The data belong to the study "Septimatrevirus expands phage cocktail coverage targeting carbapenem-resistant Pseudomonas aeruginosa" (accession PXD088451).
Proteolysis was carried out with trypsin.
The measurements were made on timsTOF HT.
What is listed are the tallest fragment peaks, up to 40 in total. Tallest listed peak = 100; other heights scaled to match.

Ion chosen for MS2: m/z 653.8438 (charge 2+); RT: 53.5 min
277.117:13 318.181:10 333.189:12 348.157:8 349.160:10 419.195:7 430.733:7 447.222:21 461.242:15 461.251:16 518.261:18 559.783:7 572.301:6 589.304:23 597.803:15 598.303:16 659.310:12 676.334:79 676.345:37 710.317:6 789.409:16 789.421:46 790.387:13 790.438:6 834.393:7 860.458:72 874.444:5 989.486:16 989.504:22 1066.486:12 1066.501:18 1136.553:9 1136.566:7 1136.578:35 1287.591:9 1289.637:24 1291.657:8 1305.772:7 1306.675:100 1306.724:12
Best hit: AVFEALSQQASR
Posterior probability: 99%
Close rivals: none
Elemental formula: C56H91N17O19; Precursor error: +4.1 ppm; Neutral mass: 1305.673 Da; Order not fixed by the main ion series: A1-V2, A10-R12
What each peak is: 1306.675 -> precursor | 676.334 -> y6 | 860.458 -> y8 | 789.421 -> y7 | 589.304 -> y5 | 989.504 -> y9 | 447.222 -> b4 | 518.261 -> b5 | 461.251 -> y4 | 461.242 -> int(FEAL) | 277.117 -> int(FE) | 333.189 -> y3 | 659.310 -> y6-NH3 | 318.181 -> b3 | 348.157 -> int(FEA) | 559.783 -> y10-H2O(2+) | 1136.566 -> y10 | 430.733 -> y8(2+)